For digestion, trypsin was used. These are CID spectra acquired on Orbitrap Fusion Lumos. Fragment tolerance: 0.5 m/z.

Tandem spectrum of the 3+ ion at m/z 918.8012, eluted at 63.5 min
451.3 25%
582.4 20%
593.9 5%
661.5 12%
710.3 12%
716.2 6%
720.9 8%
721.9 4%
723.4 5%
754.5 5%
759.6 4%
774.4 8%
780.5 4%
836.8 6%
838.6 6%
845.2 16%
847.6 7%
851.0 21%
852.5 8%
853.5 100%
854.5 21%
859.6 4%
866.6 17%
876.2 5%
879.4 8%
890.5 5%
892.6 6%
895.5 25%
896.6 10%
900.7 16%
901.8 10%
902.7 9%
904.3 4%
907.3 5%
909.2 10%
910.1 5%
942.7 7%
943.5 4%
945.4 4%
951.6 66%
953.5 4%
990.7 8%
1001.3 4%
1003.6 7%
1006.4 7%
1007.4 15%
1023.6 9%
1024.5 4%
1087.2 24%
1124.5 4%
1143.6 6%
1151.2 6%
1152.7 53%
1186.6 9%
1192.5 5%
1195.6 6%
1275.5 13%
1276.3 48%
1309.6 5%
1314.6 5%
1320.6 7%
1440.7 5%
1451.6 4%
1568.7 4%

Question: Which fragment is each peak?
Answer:
451.3  y1
582.4  y2
710.3  y3
895.5  y5
1023.6  y6
1186.6  y7
593.9  y7++
1314.6  y8
723.4  y9++
780.5  y10++
859.6  y12++
951.6  y14++
1001.3  y15++
754.5  b4
853.5  b5
1124.5  b8
1195.6  b9
1309.6  b10
1440.7  b11
720.9  b11++
1568.7  b12
866.6  b13++
1087.2  b17++
1152.7  b18++
1143.6  b18-H2O++
854.5  b5 13C
896.6  y5 13C
1024.5  y6 13C

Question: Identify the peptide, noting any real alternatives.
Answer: (tmtpro)-TSNFVPSSANMQYQGQQMK(tmtpro), 99%

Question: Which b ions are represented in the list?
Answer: b4, b5, b8, b9, b10, b11, b12, b13, b17 and b18.

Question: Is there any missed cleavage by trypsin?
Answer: No missed sites.